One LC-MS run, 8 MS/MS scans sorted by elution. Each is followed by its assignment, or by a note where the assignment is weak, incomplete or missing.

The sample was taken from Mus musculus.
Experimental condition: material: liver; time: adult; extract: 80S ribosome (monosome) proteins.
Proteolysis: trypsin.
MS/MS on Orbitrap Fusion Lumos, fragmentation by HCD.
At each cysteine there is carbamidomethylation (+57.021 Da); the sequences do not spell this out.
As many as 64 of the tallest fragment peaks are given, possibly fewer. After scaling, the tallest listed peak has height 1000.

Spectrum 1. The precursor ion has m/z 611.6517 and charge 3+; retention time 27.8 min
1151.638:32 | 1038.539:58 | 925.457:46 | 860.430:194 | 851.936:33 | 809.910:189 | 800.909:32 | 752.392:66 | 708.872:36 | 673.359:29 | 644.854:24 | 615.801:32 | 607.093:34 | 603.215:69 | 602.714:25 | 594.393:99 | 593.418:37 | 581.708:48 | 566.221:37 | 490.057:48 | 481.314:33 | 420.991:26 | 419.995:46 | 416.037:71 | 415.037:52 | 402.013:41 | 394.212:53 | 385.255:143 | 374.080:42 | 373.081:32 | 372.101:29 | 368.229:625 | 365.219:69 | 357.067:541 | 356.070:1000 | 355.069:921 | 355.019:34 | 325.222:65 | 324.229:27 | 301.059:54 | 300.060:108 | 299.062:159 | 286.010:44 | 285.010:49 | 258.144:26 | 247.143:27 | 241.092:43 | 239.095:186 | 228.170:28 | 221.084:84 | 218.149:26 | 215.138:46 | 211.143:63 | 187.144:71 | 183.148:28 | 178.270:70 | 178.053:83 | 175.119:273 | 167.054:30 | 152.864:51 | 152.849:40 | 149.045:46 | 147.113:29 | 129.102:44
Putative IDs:
* ITDSAGHILYAKEDATK, 0.90
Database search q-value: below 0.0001
From protein: Transmembrane emp24 domain-containing protein 10 (Tmed10, Q9D1D4)
Species: Mus musculus
Peak identities:
147.113 → y1 +K
925.457 → y8
1038.539 → y9 +L
1151.638 → y10 +I
644.854 → y11(2+) +H
673.359 → y12(2+) +G
708.872 → y13(2+) +A
752.392 → y14(2+) +S
809.910 → y15(2+) +D
860.430 → y16(2+) +T
215.138 → b2 +IT
129.102 → y1-H2O
800.909 → y15-H2O(2+)
187.144 → a2

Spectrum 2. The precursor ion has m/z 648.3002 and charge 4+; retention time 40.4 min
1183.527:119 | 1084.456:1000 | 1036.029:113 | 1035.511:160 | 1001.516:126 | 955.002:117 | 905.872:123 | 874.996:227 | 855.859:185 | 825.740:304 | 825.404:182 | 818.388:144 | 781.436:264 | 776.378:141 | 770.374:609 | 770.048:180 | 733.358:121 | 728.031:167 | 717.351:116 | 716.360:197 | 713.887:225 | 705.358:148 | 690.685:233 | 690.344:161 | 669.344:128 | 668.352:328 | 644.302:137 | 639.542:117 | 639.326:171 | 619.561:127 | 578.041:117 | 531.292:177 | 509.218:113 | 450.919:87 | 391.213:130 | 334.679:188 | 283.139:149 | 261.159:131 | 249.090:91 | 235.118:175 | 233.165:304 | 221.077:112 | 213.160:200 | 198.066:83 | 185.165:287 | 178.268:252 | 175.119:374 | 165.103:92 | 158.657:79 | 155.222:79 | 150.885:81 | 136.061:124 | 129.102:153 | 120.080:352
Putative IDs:
* HPEMADQAHM[Oxidation]PYTNAVIHEVQR, 0.80
* HPEM[Oxidation]ADQAHMPYTNAVIHEVQR, 0.05
These differ only in where the modification sits.
Peak identities (best match):
175.119 → y1 +R
531.292 → y4 +EVQ
668.352 → y5 +H
334.679 → y5(2+)
781.436 → y6 +I
713.887 → y12(2+)
818.388 → y21(3+)
235.118 → b2 +HP
509.218 → b9(2+)
855.859 → b15(2+)

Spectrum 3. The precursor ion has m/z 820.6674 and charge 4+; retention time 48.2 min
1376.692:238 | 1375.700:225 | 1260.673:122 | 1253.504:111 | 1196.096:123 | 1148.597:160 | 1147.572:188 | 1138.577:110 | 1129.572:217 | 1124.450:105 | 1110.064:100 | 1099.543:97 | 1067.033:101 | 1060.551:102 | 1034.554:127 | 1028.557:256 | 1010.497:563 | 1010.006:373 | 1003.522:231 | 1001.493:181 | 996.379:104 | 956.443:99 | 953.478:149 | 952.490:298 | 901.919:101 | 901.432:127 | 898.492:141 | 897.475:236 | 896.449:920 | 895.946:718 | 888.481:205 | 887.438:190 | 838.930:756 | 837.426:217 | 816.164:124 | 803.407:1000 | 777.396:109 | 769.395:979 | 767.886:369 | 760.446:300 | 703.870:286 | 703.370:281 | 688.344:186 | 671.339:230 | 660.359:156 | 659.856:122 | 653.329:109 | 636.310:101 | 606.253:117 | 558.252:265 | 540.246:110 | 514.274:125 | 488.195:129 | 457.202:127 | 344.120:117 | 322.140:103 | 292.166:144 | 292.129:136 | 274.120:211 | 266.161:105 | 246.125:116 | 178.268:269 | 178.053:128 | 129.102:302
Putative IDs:
* KIYQNIQDGSLDLNAAESGVQHKPSAPQGGR as its M+1 isotope, 0.90
Peak identities:
514.274 → y5
769.395 → y8 +PSA
897.475 → y9 +K
1034.554 → y10 +H
659.856 → y13(2+) +GVQ
703.370 → y14(2+) +S
767.886 → y15(2+) +E
803.407 → y16(2+) +A
838.930 → y17(2+) +A
895.946 → y18(2+) +N
952.490 → y19(2+) +L
1010.006 → y20(2+) +D
1110.064 → y22(2+) +SL
1138.577 → y23(2+) +G
1196.096 → y24(2+) +D
760.446 → b6
888.481 → b7 +Q
1003.522 → b8 +D
1060.551 → b9 +G
1147.572 → b10 +S
1260.673 → b11 +L
1375.700 → b12 +D
688.344 → b12(2+)
837.426 → b15(2+) +LNA
887.438 → y18-NH3(2+)
1001.493 → y20-NH3(2+)
1129.572 → b10-H2O
816.164 → parent-NH3(4+)
266.161 → int. HK
292.129 → int. YQ
660.359 → y13(2+) 13C
703.870 → y14(2+) 13C
896.449 → y18(2+) 13C
1376.692 → b12 13C

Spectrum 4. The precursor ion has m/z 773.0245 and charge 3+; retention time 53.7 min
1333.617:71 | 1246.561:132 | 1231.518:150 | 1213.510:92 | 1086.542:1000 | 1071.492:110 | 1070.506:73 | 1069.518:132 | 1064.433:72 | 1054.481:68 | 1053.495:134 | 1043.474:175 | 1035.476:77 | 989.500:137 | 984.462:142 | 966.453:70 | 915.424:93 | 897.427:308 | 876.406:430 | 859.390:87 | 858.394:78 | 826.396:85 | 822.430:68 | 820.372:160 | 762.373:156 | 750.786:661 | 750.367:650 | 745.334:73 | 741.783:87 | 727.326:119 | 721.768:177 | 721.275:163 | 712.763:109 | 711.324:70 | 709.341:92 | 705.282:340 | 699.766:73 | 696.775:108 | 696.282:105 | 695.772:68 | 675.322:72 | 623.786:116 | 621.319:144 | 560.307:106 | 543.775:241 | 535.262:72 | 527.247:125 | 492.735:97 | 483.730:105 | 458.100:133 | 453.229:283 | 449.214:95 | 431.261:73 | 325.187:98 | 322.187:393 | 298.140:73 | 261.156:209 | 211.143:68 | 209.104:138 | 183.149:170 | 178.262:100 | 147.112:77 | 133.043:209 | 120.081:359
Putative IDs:
* AHIMPAEFSSCPLNSDEAVNK, 0.99
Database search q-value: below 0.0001
Peak identities:
147.112 → y1 +K
261.156 → y2 +N
431.261 → y4 +AV
560.307 → y5 +E
675.322 → y6 +D
762.373 → y7 +S
876.406 → y8 +N
989.500 → y9 +L
1086.542 → y10 +P
543.775 → y10(2+)
1246.561 → y11 +C
623.786 → y11(2+)
1333.617 → y12 +S
209.104 → b2 +AH
322.187 → b3 +I
453.229 → b4 +M
621.319 → b6 +PA
750.367 → b7 +E
897.427 → b8 +F
449.214 → b8(2+)
984.462 → b9 +S
492.735 → b9(2+)
1071.492 → b10 +S
1231.518 → b11 +C
745.334 → y7-NH3
858.394 → y8-H2O
859.390 → y8-NH3
1069.518 → y10-NH3
535.262 → y10-NH3(2+)
966.453 → b9-H2O
483.730 → b9-H2O(2+)
1053.495 → b10-H2O
527.247 → b10-H2O(2+)
1213.510 → b11-H2O
183.149 → int. PL-CO
211.143 → int. PL
298.140 → int. PAE
325.187 → int. PLN
120.081 → F immonium
133.043 → C(cam) immonium

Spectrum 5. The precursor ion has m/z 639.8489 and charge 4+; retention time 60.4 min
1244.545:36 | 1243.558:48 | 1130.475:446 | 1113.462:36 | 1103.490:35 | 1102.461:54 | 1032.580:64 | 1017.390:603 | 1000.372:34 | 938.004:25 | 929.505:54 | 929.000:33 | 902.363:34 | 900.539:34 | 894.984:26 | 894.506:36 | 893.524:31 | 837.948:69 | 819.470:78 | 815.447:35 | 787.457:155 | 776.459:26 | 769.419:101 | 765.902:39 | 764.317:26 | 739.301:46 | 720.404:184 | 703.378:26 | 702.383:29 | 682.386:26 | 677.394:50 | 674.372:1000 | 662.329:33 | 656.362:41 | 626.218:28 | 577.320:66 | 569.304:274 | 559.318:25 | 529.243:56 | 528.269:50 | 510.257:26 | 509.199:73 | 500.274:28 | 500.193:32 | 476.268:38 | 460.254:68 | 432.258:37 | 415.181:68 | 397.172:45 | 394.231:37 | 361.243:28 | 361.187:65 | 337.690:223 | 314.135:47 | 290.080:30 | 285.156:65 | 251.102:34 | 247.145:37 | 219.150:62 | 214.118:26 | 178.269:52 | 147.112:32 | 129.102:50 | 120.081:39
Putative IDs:
* TTTGNKVFGALKGAVDGGLSIPHSTK, 0.60
Peak identities:
147.112 → y1 +K
569.304 → y5
285.156 → y5(2+)
682.386 → y6 +I
769.419 → y7 +S
702.383 → b7
837.948 → b18(2+)
938.004 → b20(2+) +LS
129.102 → y1-H2O
1032.580 → y21-H2O(2+)
929.000 → b20-H2O(2+)
929.505 → b20-NH3(2+)
120.081 → F immonium

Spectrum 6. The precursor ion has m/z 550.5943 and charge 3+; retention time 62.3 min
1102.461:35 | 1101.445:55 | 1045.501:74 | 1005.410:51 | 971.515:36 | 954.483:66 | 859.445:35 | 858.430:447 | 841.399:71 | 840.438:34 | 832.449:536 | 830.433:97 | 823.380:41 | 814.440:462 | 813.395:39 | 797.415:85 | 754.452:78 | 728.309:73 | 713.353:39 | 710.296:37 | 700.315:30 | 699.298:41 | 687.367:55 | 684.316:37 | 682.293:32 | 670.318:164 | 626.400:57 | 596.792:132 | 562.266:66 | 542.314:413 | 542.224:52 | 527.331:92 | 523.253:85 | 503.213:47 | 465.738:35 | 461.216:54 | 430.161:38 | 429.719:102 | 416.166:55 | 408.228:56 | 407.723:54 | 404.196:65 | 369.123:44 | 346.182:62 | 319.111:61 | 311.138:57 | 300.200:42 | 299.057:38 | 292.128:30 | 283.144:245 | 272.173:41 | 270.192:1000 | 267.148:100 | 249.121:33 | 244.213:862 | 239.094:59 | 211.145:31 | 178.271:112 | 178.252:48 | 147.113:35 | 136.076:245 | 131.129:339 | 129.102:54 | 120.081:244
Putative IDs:
* YFFFDDGNGLKGNR, 0.90
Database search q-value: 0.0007
From protein: Signal peptidase complex subunit 3 (Spcs3, Q6ZWQ7)
Species: Mus musculus
Peak identities:
346.182 → y3 +GNR
408.228 → y8(2+)
465.738 → y9(2+) +D
1045.501 → y10 +D
523.253 → y10(2+)
596.792 → y11(2+) +F
670.318 → y12(2+) +F
311.138 → b2 +YF
283.144 → a2
120.081 → F immonium
136.076 → Y immonium

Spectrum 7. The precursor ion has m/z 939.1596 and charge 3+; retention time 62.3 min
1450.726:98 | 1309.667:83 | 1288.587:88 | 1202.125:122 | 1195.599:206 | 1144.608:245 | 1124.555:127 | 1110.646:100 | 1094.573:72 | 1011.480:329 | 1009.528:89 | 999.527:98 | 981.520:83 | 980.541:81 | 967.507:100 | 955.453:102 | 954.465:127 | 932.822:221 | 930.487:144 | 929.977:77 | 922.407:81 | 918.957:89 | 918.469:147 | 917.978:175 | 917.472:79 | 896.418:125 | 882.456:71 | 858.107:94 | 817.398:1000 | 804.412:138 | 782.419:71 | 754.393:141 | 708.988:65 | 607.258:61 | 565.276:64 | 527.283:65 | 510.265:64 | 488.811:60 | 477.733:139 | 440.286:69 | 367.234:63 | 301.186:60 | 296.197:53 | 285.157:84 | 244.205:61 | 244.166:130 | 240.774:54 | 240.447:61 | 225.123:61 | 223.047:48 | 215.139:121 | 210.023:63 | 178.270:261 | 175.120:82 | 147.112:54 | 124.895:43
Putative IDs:
* ELGLNPEKVNINGGAIALGHPLGASGCR as its M+1 isotope, 0.85
Peak identities:
175.120 → y1 +R
607.258 → y6
817.398 → y8 +PL
954.465 → y9 +H
477.733 → y9(2+)
1011.480 → y10 +G
1124.555 → y11 +L
1195.599 → y12 +A
804.412 → y17(2+)
917.978 → y19(2+) +NI
967.507 → y20(2+) +V
1144.608 → y23(2+) +PEK
527.283 → b5
980.541 → b9
1094.573 → b10 +N
999.527 → b20(2+)
225.123 → b2-H2O
510.265 → b5-NH3
215.139 → a2
932.822 → parent-H2O(3+)
285.157 → int. GLN

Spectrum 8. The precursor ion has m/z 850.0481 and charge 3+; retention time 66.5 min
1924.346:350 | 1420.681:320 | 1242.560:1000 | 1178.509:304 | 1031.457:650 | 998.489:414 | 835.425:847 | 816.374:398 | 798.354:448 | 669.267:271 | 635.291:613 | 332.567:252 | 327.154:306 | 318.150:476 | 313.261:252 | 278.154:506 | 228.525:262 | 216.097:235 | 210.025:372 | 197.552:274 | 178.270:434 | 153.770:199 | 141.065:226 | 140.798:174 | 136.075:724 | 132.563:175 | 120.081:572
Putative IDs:
* HSVNNTYSQFQDEYSLEEVMK, 0.90
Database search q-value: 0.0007
From protein: Sterol carrier protein 2 (Scp2, P32020)
Species: Mus musculus
Peak identities:
278.154 → y2 +MK
835.425 → y7
998.489 → y8 +Y
1242.560 → y10 +DE
327.154 → b6(2+)
1031.457 → b9 +YSQ
635.291 → b6-H2O
318.150 → b6-H2O(2+)
798.354 → b7-H2O
216.097 → int. NT
120.081 → F immonium
136.075 → Y immonium